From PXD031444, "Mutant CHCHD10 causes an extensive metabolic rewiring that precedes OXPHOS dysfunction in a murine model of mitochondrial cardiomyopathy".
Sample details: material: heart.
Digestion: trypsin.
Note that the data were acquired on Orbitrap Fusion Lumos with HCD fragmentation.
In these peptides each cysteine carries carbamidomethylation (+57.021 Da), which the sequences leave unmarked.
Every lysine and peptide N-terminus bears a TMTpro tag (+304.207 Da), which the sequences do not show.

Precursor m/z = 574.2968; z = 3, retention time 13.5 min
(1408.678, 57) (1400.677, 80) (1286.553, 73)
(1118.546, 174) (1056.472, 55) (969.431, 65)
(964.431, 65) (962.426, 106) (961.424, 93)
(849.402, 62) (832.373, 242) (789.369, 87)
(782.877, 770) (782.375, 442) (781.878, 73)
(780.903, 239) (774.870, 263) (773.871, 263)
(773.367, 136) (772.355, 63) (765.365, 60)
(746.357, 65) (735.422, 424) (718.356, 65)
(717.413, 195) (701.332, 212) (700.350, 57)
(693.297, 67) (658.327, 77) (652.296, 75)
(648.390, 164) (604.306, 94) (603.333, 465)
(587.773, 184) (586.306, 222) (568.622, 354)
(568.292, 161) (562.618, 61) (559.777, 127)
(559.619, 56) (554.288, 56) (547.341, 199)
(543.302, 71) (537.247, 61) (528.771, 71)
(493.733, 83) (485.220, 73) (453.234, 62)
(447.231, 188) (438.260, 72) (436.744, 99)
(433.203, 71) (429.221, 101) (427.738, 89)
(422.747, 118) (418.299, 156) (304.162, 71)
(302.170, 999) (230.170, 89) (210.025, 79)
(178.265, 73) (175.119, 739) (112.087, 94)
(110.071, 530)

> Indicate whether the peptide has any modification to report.
Nope.

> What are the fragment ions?
302.170 → y5++
175.119 → y1
110.071 → imm. H
603.333 → y5
735.422 → b4
568.622 → precursor-NH3+++
832.373 → y7-NH3
586.306 → y5-NH3
701.332 → y6-NH3
547.341 → b2
717.413 → b4-H2O
587.773 → y10++
1118.546 → b7
648.390 → b3
568.292 → precursor-H2O+++
418.299 → b1
559.777 → b7++
429.221 → internal GTNR
436.744 → b5++
112.087 → imm. R-NH3
427.738 → b5-H2O++
493.733 → y8++
652.296 → y11++
1286.553 → y11-NH3
485.220 → y8-NH3++
718.356 → y6
969.431 → y8-NH3
849.402 → y7
537.247 → y9++
765.365 → b11-NH3++
700.350 → y6-H2O
1056.472 → y9-NH3

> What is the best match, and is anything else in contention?
IETSHMDGTNRR (0.99)

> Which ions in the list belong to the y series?
y1, y5, y6, y7, y8, y9, y10 and y11.

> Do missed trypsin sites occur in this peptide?
1 in total, after R11.

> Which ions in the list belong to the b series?
b1, b2, b3, b4, b5 and b7.

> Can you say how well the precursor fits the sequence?
Taking 574.2955 as the calculated m/z, the error equals +2.2 ppm.